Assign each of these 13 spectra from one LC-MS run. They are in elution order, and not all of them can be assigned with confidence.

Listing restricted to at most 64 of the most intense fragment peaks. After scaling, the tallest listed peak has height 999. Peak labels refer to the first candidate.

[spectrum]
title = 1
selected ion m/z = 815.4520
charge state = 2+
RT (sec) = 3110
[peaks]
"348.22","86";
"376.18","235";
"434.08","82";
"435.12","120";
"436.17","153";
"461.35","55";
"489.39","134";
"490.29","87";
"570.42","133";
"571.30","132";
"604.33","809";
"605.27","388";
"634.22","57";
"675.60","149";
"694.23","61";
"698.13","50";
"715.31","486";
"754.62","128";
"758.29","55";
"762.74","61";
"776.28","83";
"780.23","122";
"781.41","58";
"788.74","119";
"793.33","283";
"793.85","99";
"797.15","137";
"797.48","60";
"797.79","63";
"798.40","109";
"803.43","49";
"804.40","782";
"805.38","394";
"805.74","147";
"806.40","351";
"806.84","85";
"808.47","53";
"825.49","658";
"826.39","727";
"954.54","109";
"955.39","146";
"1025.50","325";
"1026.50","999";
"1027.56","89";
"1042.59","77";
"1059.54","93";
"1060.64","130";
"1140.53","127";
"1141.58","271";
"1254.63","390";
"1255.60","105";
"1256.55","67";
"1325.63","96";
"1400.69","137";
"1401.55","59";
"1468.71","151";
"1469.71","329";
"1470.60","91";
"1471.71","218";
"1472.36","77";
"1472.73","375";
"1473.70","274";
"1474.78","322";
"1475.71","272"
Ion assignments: 570.42 -> y5+; 825.49 -> y8+; 954.54 -> y9+; 1025.50 -> y10+; 1140.53 -> y11+; 376.18 -> b1+; 489.39 -> b2+; 604.33 -> b3+; 804.40 -> b5+; 1059.54 -> b8+; 808.47 -> y8-NH3+; 1042.59 -> b8-NH3+; 348.22 -> a1+; 461.35 -> a2+; 805.74 -> prec-H2O++; 605.27 -> b3+ iso1; 805.38 -> b5+ iso1
Best hit: [+304.2071]-ALDAEPGTPVQAR selected as M+1 (99%)
Explained intensity: 35%
Bonds covered: 6 of 12
Protein: DUF5926 domain-containing protein (KY5_3971, A0A291QBA8)
Protein positions: 138-150
Taxon: Streptomyces formicae
Order taken from the database: P6-T8, P9-R13

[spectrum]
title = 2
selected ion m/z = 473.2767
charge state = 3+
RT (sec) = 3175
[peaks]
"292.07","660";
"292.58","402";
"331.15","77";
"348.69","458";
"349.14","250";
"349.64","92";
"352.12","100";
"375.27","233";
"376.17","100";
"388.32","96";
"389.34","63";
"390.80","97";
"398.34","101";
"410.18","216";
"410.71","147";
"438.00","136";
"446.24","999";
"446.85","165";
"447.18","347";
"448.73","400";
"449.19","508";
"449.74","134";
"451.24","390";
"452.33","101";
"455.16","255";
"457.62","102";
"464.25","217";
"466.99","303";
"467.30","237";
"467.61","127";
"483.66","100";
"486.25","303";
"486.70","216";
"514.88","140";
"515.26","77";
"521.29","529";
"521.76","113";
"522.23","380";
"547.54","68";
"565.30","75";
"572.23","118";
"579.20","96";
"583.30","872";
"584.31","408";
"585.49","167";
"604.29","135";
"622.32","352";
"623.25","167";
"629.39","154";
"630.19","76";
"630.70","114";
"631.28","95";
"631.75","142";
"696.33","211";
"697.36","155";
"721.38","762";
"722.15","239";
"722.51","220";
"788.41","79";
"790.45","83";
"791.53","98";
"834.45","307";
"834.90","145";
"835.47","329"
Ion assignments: 375.27 -> y3+; 446.24 -> y4+; 583.30 -> y5+; 292.07 -> y5++; 696.33 -> y6+; 348.69 -> y6++; 398.34 -> y7++; 449.19 -> y8++; 521.29 -> b2+; 622.32 -> b3+; 721.38 -> b4+; 834.45 -> b5+; 486.25 -> b6++; 521.76 -> b7++; 604.29 -> b3-H2O+; 466.99 -> prec-H2O+++; 584.31 -> y5+ iso1; 623.25 -> b3+ iso1
Best hit: [+304.2071]-TDTVIHASLR selected as M+1 (99%)
Explained intensity: 49%
Bonds covered: 6 of 9
Protein: Putative polyketide cyclase /reductase (KY5_0173, A0A291Q0G9)
Protein positions: 58-67
Taxon: Streptomyces formicae
Order taken from the database: T1-D2, S8-R10

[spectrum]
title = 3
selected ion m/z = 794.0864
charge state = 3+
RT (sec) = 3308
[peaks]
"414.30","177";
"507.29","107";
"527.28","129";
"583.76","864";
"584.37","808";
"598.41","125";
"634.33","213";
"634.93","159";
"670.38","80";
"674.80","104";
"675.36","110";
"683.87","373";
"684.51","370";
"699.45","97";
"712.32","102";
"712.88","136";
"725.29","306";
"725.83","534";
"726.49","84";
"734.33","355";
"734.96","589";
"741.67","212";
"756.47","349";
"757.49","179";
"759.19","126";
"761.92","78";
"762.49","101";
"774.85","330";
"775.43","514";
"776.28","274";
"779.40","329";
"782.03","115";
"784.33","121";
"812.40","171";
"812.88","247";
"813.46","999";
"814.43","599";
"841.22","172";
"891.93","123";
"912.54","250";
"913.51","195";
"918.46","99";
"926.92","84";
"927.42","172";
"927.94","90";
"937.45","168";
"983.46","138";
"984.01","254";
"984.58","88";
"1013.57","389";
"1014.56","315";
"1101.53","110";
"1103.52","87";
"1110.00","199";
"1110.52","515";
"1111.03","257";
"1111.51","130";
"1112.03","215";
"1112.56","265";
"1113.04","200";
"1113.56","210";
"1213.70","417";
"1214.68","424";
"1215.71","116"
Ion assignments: 414.30 -> y4+; 527.28 -> y5+; 598.41 -> y6+; 699.45 -> y7+; 756.47 -> y8+; 813.46 -> y9+; 912.54 -> y10+; 1013.57 -> y11+; 1112.56 -> y12+; 1213.70 -> y13+; 937.45 -> y19++; 583.76 -> b8++; 634.33 -> b9++; 683.87 -> b10++; 734.33 -> b11++; 812.88 -> b13++; 841.22 -> b14++; 891.93 -> b15++; 927.42 -> b16++; 984.01 -> b17++; 674.80 -> b10-H2O++; 774.85 -> b12-H2O++; 507.29 -> b2+ or y11++; 757.49 -> y8+ iso1; 814.43 -> y9+ iso1; 1014.56 -> y11+ iso1
Best hit: [+304.2071]-SDRDTATDTVTVGGTALPAAR selected as M+1 (99%)
Explained intensity: 48%
Bonds covered: 11 of 20
Protein: Uncharacterized protein (KY5_0716, A0A291Q2N8)
Protein positions: 1332-1352
Taxon: Streptomyces formicae
Order taken from the database: S1-D2, R3-D8, P18-R21

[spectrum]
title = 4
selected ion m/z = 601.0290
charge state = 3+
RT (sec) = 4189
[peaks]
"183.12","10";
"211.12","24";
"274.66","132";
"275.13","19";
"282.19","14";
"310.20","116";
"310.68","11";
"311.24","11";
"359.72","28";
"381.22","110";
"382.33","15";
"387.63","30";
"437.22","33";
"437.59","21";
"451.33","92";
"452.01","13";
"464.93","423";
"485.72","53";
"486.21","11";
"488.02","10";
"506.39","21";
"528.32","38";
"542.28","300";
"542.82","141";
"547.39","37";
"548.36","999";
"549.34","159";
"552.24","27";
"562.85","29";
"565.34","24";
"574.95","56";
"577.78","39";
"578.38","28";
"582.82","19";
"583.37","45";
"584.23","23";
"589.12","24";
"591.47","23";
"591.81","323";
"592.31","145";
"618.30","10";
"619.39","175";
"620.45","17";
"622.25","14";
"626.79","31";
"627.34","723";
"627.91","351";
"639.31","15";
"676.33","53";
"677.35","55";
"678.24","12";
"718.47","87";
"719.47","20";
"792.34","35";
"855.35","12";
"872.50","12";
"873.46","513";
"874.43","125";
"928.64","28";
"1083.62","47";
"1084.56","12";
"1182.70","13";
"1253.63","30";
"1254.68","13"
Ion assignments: 451.33 -> y1+; 548.36 -> y2+; 274.66 -> y2++; 619.39 -> y3+; 310.20 -> y3++; 718.47 -> y4+; 359.72 -> y4++; 928.64 -> y6+; 464.93 -> y6++; 562.85 -> y8++; 677.35 -> b4+; 873.46 -> b6+; 437.22 -> b6++; 485.72 -> b7++; 1083.62 -> b8+; 542.28 -> b8++; 1182.70 -> b9+; 591.81 -> b9++; 1253.63 -> b10+; 627.34 -> b10++; 578.38 -> a3+; 549.34 -> y2+ iso1; 620.45 -> y3+ iso1; 678.24 -> b4+ iso1; 719.47 -> y4+ iso1; 874.43 -> b6+ iso1; 1084.56 -> b8+ iso1; 1254.68 -> b10+ iso1
Best hit: [+304.2071]-N[+0.9840]GEAPVPIVAPK[+304.2071] (95%)
Precursor error: +0.5 ppm
Explained intensity: 75%
Bonds covered: 7 of 11
Protein: 2-oxoglutarate oxidoreductase, alpha subunit (KY5_4744c, A0A291QDR7)
Protein positions: 390-401
Taxon: Streptomyces formicae
Order taken from the database: N1-A4, P5-V6

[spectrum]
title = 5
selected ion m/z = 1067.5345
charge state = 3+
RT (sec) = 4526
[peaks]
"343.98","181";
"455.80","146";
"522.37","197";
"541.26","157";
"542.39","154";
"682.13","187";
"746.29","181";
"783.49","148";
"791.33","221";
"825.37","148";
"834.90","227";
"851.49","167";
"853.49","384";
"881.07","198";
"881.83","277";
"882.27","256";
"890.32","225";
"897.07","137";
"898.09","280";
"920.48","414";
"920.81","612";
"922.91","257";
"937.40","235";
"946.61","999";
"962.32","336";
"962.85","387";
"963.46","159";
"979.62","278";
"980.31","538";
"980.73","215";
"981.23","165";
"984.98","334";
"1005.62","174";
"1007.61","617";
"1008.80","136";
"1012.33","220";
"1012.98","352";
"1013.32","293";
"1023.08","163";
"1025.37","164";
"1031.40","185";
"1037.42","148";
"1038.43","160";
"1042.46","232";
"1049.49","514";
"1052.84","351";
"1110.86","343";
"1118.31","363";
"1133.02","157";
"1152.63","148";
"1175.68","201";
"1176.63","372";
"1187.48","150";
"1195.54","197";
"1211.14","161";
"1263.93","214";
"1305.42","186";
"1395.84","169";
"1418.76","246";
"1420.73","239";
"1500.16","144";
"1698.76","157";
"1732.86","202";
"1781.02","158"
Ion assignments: 522.37 -> y2+; 851.49 -> y5+; 541.26 -> y7++; 1152.63 -> y8+; 791.33 -> y13++; 962.32 -> y16++; 1012.33 -> y17++; 1110.86 -> y19++; 979.62 -> b6+; 1175.68 -> b8+
Best hit: [+304.2071]-AVLVYEPVTPEDGADADADDEEAAK[+304.2071] selected as M+2 (70%)

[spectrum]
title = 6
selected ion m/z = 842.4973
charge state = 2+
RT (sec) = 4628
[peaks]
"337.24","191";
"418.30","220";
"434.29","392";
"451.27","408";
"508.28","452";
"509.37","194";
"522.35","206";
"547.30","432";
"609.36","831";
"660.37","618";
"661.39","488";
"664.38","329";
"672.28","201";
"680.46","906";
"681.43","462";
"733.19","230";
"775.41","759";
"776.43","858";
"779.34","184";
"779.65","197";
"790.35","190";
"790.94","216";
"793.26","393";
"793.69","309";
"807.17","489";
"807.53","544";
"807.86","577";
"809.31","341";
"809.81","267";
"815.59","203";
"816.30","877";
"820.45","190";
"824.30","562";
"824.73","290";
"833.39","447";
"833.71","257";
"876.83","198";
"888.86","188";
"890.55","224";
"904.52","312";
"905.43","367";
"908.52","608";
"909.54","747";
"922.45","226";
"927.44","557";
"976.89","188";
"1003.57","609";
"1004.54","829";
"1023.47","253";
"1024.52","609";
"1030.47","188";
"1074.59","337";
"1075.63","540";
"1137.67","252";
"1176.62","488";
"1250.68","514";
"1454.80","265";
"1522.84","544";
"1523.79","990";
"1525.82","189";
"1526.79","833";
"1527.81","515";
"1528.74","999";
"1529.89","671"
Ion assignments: 451.27 -> y1+; 508.28 -> y2+; 609.36 -> y3+; 680.46 -> y4+; 779.65 -> y5+; 908.52 -> y6+; 1023.47 -> y7+; 434.29 -> b1+; 547.30 -> b2+; 660.37 -> b3+; 775.41 -> b4+; 904.52 -> b5+; 1003.57 -> b6+; 1074.59 -> b7+; 890.55 -> y6-H2O+; 509.37 -> y2+ iso1; 681.43 -> y4+ iso1
Best hit: [+304.2071]-ELLDEVATGK[+304.2071] selected as M+1 (99%)
Explained intensity: 29%
Bonds covered: 9 of 9
Order taken from the database: none

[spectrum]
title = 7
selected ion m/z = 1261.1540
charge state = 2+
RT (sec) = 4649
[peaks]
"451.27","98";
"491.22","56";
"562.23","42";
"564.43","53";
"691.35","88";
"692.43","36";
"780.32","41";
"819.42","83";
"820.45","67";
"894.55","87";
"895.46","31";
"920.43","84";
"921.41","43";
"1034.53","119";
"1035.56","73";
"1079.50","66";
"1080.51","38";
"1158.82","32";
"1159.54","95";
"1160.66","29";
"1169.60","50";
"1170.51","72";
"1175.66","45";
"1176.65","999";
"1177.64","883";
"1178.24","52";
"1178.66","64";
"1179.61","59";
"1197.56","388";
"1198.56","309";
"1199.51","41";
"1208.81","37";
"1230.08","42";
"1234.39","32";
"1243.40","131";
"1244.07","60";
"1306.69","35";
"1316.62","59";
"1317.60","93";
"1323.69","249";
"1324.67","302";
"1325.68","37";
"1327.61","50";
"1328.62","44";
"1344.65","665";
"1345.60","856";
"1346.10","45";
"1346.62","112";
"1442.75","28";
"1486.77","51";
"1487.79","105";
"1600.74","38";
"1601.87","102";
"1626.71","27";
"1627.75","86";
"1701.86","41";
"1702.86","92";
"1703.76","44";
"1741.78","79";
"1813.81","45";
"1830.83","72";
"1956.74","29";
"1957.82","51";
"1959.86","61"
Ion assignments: 451.27 -> y1+; 564.43 -> y2+; 780.32 -> y4+; 894.55 -> y5+; 1079.50 -> y7+; 1176.65 -> y8+; 1323.69 -> y9+; 1486.77 -> y10+; 1601.87 -> y11+; 1702.86 -> y12+; 1830.83 -> y13+; 1959.86 -> y14+; 491.22 -> b1+; 562.23 -> b2+; 691.35 -> b3+; 819.42 -> b4+; 920.43 -> b5+; 1345.60 -> b8+; 1442.75 -> b9+; 1627.75 -> b11+; 1741.78 -> b12+; 1957.82 -> b14+; 1159.54 -> y8-NH3+; 1306.69 -> y9-NH3+; 1813.81 -> y13-NH3+; 1327.61 -> b8-H2O+; 1170.51 -> a7+; 1317.60 -> a8+; 692.43 -> b3+ iso1; 895.46 -> y5+ iso1; 921.41 -> b5+ iso1; 1080.51 -> y7+ iso1; 1160.66 -> y8-NH3+ iso1; 1177.64 -> y8+ iso1; 1703.76 -> y12+ iso1
Best hit: [+304.2071]-WAEQTN[+0.9840]YFPGQNSELK[+304.2071] (40%); else [+304.2071]-WAEQTNYFPGQNSELK[+304.2071] selected as M+1 (25%); else [+304.2071]-WAEQ[+0.9840]TNYFPGQNSELK[+304.2071] (10%); else [+304.2071]-WAEQTNYFPGQN[+0.9840]SELK[+304.2071] (10%)
Protein: Sugar ABC transporter, sugar-binding protein (KY5_1999c, A0A291Q6B2)
Protein positions: 346-361
Taxon: Streptomyces formicae

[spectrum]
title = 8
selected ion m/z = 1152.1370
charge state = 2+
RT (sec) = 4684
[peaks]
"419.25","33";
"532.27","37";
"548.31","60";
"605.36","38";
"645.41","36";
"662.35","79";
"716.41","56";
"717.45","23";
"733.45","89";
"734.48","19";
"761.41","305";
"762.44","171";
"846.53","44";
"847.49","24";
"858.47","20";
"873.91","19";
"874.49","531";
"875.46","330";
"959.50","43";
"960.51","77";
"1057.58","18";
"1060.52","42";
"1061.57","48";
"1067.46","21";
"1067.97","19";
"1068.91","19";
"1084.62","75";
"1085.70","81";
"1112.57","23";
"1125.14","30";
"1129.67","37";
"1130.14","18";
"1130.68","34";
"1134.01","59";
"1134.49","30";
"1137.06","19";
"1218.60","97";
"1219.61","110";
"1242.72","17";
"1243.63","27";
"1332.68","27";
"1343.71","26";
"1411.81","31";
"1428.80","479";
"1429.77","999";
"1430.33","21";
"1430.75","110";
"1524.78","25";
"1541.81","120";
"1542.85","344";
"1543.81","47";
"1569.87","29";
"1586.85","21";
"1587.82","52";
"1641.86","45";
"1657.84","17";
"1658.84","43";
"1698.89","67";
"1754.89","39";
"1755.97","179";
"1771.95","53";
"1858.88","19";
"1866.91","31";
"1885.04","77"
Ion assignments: 532.27 -> y6+; 716.41 -> y8+; 959.50 -> y11+; 1060.52 -> y12+; 1218.60 -> y14+; 1428.80 -> y16+; 1541.81 -> y17+; 1754.89 -> y20+; 419.25 -> b1+; 548.31 -> b2+; 605.36 -> b3+; 662.35 -> b4+; 761.41 -> b5+; 874.49 -> b6+; 1084.62 -> b8+; 1242.72 -> b10+; 1343.71 -> b11+; 1586.85 -> b14+; 1657.84 -> b15+; 1129.67 -> y13-H2O+; 1411.81 -> y16-NH3+; 1524.78 -> y17-NH3+; 1866.91 -> y21-NH3+; 1569.87 -> b14-NH3+; 733.45 -> a5+; 846.53 -> a6+; 717.45 -> y8+ iso1; 762.44 -> b5+ iso1; 875.46 -> b6+ iso1
Best hit: [+304.2071]-NEGGVLPLASTGSVALSGAAAR selected as M+1 (99%)
Explained intensity: 51%
Bonds covered: 12 of 21
Protein: Beta-glucosidase (KY5_2472c, A0A291Q6S7)
Protein positions: 333-354
Taxon: Streptomyces formicae
Order taken from the database: P7-L8, A9-S10, G12-V14, S17-R22

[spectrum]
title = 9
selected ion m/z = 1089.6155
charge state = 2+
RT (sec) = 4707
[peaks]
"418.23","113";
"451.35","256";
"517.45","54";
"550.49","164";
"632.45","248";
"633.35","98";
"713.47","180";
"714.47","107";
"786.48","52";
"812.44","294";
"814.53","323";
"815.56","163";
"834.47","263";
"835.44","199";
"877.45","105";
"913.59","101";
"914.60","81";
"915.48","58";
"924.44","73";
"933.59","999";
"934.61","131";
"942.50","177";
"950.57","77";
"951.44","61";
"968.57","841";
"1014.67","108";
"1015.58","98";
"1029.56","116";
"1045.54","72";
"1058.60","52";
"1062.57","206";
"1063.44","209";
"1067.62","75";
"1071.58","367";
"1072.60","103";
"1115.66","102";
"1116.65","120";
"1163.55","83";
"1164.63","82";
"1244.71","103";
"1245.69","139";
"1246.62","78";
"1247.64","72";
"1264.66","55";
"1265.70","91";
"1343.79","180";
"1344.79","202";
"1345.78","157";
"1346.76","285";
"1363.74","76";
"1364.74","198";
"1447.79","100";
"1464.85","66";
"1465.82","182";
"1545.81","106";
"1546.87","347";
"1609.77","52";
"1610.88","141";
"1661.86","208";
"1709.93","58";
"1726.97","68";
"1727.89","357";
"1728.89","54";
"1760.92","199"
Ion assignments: 451.35 -> y1+; 550.49 -> y2+; 713.47 -> y3+; 814.53 -> y4+; 913.59 -> y5+; 1014.67 -> y6+; 1115.66 -> y7+; 1244.71 -> y8+; 1343.79 -> y9+; 1545.81 -> y11+; 418.23 -> b1+; 517.45 -> b2+; 632.45 -> b3+; 834.47 -> b5+; 933.59 -> b6+; 1062.57 -> b7+; 1163.55 -> b8+; 1264.66 -> b9+; 1363.74 -> b10+; 1464.85 -> b11+; 1726.97 -> b13+; 1045.54 -> b7-NH3+; 1609.77 -> b12-H2O+; 1709.93 -> b13-NH3+; 633.35 -> b3+ iso1; 714.47 -> y3+ iso1; 815.56 -> y4+ iso1; 934.61 -> b6+ iso1
Best hit: [+304.2071]-LVDSDVETTVTYVK[+304.2071] selected as M+1 (99%)
Explained intensity: 43%
Bonds covered: 12 of 13
Protein: Phytase-like domain-containing protein (KY5_0552, A0A291Q1F8)
Protein positions: 437-450
Taxon: Streptomyces formicae
Order taken from the database: S4-D5

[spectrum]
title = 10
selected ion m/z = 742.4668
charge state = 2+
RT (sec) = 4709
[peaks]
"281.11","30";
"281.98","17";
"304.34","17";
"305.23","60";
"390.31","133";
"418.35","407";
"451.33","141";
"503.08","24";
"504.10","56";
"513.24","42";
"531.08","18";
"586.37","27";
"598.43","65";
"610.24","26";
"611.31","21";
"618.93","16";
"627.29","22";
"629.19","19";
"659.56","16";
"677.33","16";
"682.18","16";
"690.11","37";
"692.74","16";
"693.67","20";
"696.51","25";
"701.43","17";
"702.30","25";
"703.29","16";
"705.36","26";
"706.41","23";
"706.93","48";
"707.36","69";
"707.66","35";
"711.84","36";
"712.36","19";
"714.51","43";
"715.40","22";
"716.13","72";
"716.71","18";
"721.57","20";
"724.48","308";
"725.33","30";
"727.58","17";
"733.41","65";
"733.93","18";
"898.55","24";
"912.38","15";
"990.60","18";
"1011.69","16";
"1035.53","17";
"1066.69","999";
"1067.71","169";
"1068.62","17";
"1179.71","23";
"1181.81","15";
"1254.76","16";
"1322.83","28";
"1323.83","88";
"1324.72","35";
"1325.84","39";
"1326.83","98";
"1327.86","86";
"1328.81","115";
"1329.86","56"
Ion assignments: 898.55 -> y10+; 1066.69 -> y12+; 418.35 -> b1+; 586.37 -> b3+; 714.51 -> b5+; 696.51 -> b5-H2O+; 390.31 -> a1+; 733.41 -> prec-H2O++; 715.40 -> b5+ iso1; 1067.71 -> y12+ iso1
Best hit: [+304.2071]-LPAGAVVVGIGAR (98%)
Precursor error: -1.1 ppm
Explained intensity: 47%
Bonds covered: 3 of 12
Protein: Ferredoxin reductase (KY5_2089c, A0A291Q6J7)
Protein positions: 226-238
Taxon: Streptomyces formicae
Order taken from the database: P2-A3, G4-A5, V6-R13

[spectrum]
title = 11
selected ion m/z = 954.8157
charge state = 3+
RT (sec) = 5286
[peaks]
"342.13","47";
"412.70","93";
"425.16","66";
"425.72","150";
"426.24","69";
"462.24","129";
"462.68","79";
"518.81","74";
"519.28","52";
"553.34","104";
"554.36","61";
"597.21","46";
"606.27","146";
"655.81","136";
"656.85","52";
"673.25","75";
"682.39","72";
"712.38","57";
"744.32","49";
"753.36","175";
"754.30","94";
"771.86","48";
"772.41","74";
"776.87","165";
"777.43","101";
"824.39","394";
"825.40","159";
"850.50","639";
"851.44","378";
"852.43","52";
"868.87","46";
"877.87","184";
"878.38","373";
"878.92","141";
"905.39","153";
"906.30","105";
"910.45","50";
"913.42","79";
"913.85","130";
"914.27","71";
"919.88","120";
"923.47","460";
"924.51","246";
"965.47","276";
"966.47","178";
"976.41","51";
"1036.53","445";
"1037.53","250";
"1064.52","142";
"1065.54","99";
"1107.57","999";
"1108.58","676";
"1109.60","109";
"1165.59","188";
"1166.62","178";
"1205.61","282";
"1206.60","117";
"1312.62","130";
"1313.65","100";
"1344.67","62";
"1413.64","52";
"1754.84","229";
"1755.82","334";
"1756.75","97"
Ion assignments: 553.34 -> y4+; 682.39 -> y5+; 342.13 -> y5++; 850.50 -> y7+; 425.72 -> y7++; 965.47 -> y8+; 1064.52 -> y9+; 1165.59 -> y10+; 1312.62 -> y11+; 1413.64 -> y12+; 771.86 -> y13++; 1754.84 -> y15+; 878.38 -> y15++; 913.85 -> y16++; 606.27 -> b3+; 824.39 -> b5+; 412.70 -> b5++; 923.47 -> b6+; 462.24 -> b6++; 1036.53 -> b7+; 518.81 -> b7++; 1107.57 -> b8+; 868.87 -> y15-H2O++; 753.36 -> y6+ or b4+; 905.39 -> b6-H2O+ or y16-NH3++; 825.40 -> b5+ iso1; 851.44 -> y7+ iso1; 924.51 -> b6+ iso1; 966.47 -> y8+ iso1; 1037.53 -> b7+ iso1; 1065.54 -> y9+ iso1; 1108.58 -> b8+ iso1; 1313.65 -> y11+ iso1
Best hit: [+304.2071]-DADFAVLAPDETFTVDPAELQHR selected as M+1 (99%)
Explained intensity: 71%
Bonds covered: 14 of 22
Protein: allantoinase (KY5_6613, A0A291QIU8)
Protein positions: 384-406
Taxon: Streptomyces formicae
Order taken from the database: D1-D3, F4-A5, P9-D10, P17-A18, L20-R23

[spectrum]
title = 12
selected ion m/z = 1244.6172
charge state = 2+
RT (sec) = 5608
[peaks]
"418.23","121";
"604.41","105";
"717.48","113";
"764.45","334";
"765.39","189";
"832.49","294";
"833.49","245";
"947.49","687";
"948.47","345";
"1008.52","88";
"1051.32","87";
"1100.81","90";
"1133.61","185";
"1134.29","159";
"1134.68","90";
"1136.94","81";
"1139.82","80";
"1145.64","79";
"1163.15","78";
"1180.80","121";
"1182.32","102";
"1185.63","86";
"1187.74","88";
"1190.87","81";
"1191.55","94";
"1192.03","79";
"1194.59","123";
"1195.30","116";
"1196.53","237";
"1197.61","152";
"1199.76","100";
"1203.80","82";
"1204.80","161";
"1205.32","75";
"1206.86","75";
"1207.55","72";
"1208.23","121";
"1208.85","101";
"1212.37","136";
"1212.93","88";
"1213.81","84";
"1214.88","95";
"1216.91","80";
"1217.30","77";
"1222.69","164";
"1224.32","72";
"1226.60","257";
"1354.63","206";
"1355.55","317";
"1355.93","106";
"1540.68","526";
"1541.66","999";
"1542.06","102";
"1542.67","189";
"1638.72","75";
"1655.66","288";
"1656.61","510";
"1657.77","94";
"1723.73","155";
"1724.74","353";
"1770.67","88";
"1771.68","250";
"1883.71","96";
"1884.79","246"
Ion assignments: 764.45 -> y6+; 1008.52 -> y8+; 1196.53 -> y10+; 1354.63 -> y12+; 1540.68 -> y14+; 1655.66 -> y15+; 1770.67 -> y16+; 1883.71 -> y17+; 418.23 -> b1+; 604.41 -> b2+; 717.48 -> b3+; 832.49 -> b4+; 947.49 -> b5+; 1133.61 -> b7+; 1723.73 -> b13+; 1638.72 -> y15-NH3+; 765.39 -> y6+ iso1; 948.47 -> b5+ iso1; 1197.61 -> y10+ iso1
Best hit: [+304.2071]-LWLDDGEGTSTEDLAELYR selected as M+1 (99%)
Explained intensity: 38%
Bonds covered: 9 of 18
Protein: NACHT N-terminal Helical domain-containing protein (KY5_0280, A0A291Q1D3)
Protein positions: 930-948
Taxon: Streptomyces formicae
Order taken from the database: G6-E7, G8-T9, S10-T11, E12-D13, L14-R19

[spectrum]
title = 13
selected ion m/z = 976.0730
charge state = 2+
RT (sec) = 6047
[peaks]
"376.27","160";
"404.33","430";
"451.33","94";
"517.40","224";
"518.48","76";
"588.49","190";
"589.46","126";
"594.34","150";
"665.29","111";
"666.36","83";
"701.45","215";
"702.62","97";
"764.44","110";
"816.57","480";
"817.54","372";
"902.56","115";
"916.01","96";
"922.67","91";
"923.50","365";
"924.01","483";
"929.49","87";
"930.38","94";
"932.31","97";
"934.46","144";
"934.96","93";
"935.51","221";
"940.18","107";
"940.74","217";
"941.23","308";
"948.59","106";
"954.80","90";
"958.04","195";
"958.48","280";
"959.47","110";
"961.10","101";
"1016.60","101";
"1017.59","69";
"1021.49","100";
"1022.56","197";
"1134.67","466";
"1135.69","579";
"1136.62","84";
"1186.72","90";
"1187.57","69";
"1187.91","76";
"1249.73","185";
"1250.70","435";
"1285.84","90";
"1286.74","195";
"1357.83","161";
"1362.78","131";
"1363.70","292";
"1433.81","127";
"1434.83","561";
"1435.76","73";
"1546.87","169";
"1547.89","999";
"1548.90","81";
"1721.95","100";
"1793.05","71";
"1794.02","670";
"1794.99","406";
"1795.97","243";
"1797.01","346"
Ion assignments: 594.34 -> y5+; 665.29 -> y6+; 764.44 -> y7+; 934.46 -> y9+; 1021.49 -> y10+; 1134.67 -> y11+; 1249.73 -> y12+; 1362.78 -> y13+; 1433.81 -> y14+; 1546.87 -> y15+; 404.33 -> b1+; 517.40 -> b2+; 588.49 -> b3+; 701.45 -> b4+; 816.57 -> b5+; 929.49 -> b6+; 1016.60 -> b7+; 1186.72 -> b9+; 1285.84 -> b10+; 376.27 -> a1+; 518.48 -> b2+ iso1; 702.62 -> b4+ iso1; 1017.59 -> b7+ iso1; 1187.57 -> b9+ iso1
Best hit: [+304.2071]-VIALDLSGLVAGAQYR selected as M+1 (99%)
Explained intensity: 30%
Bonds covered: 10 of 15
Protein: ATP-dependent Clp protease ATP-binding subunit ClpA (KY5_7762c, A0A291QLR8)
Protein positions: 270-285
Taxon: Streptomyces formicae
Order taken from the database: G8-L9, G12-R16

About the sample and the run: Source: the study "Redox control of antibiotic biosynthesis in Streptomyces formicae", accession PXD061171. The sample was taken from Streptomyces formicae. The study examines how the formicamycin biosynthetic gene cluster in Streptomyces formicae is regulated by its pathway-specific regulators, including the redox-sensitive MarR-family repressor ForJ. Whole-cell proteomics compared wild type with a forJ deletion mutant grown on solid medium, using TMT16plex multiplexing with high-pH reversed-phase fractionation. The sample: material: whole-cell biomass; medium: SFM agar; time: 5 days growth. The protein sample was treated with trypsin for digestion. Instrument and fragmentation method: Orbitrap Eclipse, CID. Fragments were measured at unit resolution, so match them within 0.5 m/z.